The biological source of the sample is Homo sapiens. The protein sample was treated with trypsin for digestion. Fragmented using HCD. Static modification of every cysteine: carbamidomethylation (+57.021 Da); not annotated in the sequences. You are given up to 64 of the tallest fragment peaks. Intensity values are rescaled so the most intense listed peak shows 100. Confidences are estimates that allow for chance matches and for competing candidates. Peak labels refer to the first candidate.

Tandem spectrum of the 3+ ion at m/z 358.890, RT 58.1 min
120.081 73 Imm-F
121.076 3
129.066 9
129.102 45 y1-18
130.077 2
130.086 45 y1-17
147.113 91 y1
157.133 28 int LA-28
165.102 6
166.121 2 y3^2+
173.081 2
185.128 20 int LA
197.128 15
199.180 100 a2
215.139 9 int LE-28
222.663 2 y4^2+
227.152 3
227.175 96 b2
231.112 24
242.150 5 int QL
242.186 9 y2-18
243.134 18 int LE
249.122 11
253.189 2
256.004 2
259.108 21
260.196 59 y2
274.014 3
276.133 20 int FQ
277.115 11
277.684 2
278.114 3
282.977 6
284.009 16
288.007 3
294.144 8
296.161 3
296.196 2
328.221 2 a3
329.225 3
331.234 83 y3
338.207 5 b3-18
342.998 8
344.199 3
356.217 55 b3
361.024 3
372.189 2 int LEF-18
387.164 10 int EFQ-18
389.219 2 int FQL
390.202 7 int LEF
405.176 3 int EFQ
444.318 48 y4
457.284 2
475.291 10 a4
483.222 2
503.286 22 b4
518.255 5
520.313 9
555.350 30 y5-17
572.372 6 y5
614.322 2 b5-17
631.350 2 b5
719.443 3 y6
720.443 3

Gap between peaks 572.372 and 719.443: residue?
The residue mass of phenylalanine (F) is 147.068, which matches the gap of 147.071.

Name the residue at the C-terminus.
Lysine, i.e. K.

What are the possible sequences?
LLEFQLALK, 99%

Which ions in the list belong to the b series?
b2, b3, b4 and b5.

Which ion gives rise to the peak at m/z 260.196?
m/z: 260.196 | Ion: y2 | Description: the last 2 residues (LK), charge 1+

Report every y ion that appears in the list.
y1, y2, y3, y4, y5 and y6.